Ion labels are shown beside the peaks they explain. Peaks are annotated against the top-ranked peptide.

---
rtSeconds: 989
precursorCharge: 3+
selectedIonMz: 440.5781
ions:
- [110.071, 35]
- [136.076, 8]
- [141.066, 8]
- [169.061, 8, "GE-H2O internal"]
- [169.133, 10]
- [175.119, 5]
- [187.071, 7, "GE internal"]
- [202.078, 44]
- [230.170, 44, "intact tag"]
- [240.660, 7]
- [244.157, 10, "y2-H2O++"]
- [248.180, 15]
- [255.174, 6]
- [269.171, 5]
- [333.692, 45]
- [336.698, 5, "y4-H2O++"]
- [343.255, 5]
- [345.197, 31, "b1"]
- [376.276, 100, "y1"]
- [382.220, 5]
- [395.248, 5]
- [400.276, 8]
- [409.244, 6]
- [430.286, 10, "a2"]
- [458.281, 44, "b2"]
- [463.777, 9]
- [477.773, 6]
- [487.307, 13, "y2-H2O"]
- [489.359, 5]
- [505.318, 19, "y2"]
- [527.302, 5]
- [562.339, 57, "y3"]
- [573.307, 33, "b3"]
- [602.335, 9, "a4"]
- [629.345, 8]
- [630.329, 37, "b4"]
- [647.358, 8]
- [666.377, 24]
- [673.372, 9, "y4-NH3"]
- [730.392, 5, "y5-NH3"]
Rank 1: (tmt)-DLDGQGEK(tmt)
Probability correct: 99%
PTMs: a TMT 6/10/11-plex tag on the N-terminus and a TMT 6/10/11-plex tag on K8
Monoisotopic mass: 1318.7134 Da
Precursor mass error: -0.7 ppm
Matched intensity: 61%
Bonds covered: 7 of 7
Measured neutral mass: 1318.712 Da
Order taken from the database: none

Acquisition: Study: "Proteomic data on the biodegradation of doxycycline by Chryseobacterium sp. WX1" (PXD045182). Organism of origin: Chryseobacterium sp. P567. Sample conditions: strain: WX1; material: cells; time: 24 h; medium: doxycycline degradation medium. The protein sample was treated with trypsin for digestion. Run on Orbitrap Exploris 480, fragmented with HCD.